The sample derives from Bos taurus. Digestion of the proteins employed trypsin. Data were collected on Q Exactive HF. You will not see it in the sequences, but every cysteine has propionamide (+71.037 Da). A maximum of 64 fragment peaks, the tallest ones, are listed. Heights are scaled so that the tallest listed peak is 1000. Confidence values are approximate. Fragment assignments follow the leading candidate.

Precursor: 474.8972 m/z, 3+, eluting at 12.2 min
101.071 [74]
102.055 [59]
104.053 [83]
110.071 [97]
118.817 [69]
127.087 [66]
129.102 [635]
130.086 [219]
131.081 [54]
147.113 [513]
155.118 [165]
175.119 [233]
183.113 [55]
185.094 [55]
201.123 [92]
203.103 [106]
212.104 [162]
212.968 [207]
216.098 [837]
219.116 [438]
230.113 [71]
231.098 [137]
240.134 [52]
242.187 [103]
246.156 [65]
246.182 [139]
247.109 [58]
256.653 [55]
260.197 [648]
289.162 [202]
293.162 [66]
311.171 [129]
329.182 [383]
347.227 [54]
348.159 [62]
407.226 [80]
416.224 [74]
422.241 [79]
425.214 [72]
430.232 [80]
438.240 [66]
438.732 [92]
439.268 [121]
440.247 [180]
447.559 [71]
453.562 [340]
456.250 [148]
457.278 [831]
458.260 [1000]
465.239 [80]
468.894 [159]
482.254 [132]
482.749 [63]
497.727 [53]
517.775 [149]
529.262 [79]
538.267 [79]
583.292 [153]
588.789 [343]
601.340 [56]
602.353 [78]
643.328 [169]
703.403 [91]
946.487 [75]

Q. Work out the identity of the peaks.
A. 147.113 y1; 602.353 y5; 703.403 y6; 946.487 y8; 538.267 y9^2; 588.789 y10^2; 247.109 b2; 348.159 b3; 129.102 y1-H2O; 130.086 y1-NH3; 456.250 y4-H2O; 293.162 y5-NH3^2; 407.226 y7-H2O^2; 465.239 y8-NH3^2; 529.262 y9-H2O^2; 183.113 b2-CH4SO; 219.116 a2; 453.562 prec-CH4SO^3; 468.894 prec-H2O^3; 101.071 imm. Q; 102.055 imm. E; 104.053 imm. M

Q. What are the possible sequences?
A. M[Oxidation]VTEDQTKPTEK [99%]

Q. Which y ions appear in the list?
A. y1, y5, y6, y8, y9 and y10.